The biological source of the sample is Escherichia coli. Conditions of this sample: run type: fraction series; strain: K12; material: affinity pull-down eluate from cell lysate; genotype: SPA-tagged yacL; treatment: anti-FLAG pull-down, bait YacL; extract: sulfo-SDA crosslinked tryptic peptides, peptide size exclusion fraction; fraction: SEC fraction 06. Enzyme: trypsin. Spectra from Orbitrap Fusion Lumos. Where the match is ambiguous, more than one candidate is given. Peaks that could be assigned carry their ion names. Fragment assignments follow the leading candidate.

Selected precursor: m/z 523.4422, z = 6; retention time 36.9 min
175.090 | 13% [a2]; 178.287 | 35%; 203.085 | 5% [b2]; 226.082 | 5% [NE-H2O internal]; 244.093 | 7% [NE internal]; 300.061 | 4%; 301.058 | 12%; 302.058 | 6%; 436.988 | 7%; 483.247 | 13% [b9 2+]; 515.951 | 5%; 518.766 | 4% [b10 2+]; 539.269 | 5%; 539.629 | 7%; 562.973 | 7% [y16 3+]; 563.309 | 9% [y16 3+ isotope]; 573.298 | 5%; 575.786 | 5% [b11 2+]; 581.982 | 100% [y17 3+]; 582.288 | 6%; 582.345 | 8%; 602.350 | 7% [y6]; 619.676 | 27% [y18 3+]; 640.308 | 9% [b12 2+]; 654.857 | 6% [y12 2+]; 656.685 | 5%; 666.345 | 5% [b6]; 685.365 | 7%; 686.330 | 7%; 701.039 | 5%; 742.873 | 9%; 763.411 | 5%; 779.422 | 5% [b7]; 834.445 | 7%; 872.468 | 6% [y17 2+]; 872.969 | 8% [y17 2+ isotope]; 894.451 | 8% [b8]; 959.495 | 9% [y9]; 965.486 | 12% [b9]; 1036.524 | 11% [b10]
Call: AMVQHVIDAANELGAAHVHLVYGHGGDLLK [very likely]
Modified residues: none; Chemical formula: C139H219N41O40S; Matched intensity: 66%; Backbone bonds with an ion: 13 of 29; Organism: Escherichia coli; Neutral mass: 3134.610 Da; Order not fixed by the main ion series: A1-M2, V3-V6, A15-V18, H19-V21, Y22-H24, G25-K30